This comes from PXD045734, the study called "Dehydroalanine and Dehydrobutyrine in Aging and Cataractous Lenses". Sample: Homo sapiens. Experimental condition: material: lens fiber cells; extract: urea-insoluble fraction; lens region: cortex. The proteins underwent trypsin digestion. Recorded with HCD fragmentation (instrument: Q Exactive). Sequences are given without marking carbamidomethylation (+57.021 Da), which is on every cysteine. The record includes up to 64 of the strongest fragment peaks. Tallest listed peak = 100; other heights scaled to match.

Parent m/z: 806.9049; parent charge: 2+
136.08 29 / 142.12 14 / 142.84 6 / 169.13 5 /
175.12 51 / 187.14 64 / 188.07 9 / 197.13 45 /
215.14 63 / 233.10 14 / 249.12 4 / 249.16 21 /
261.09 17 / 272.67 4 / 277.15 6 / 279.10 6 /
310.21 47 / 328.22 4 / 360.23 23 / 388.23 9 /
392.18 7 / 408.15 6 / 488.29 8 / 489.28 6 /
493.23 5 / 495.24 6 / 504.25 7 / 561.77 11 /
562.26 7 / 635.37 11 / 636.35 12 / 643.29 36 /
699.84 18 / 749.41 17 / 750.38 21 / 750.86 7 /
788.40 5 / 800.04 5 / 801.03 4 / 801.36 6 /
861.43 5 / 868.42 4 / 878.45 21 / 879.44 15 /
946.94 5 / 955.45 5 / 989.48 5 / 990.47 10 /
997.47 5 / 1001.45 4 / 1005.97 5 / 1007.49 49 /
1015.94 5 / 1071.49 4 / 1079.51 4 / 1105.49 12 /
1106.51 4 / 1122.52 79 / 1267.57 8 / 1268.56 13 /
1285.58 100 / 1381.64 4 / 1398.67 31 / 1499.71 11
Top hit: ITIYDQENFQ[Deamidated]GKR (prob. 0.65); ITIYDQ[Deamidated]ENFQGKR (prob. 0.20); ITIYDQEN[Deamidated]FQGKR (prob. 0.10)
Too few site-determining ions to place the modification firmly.
From protein: Beta-crystallin A3 (CRYBA1, P05813)
Fragment ions for the leading candidate:
* 136.08 = Y immonium
* 175.12 = y1
* 187.14 = a2
* 197.13 = b2-H2O
* 215.14 = b2
* 249.16 = int. IY-CO
* 277.15 = int. IY
* 279.10 = int. YD
* 310.21 = b3-H2O
* 328.22 = b3
* 360.23 = y3
* 392.18 = int. IYD
* 489.28 = y4
* 493.23 = int. TIYD
* 495.24 = y8-H2O²⁺
* 504.25 = y8²⁺
* 561.77 = y9²⁺
* 636.35 = y5
* 643.29 = y10²⁺
* 699.84 = y11²⁺
* 750.38 = y6
* 861.43 = y7-H2O
* 879.44 = y7
* 989.48 = y8-H2O
* 990.47 = y8-NH3
* 1007.49 = y8
* 1105.49 = y9-NH3
* 1106.51 = b9-H2O
* 1122.52 = y9
* 1267.57 = y10-H2O
* 1268.56 = y10-NH3
* 1285.58 = y10
* 1381.64 = y11-NH3
* 1398.67 = y11
* 1499.71 = y12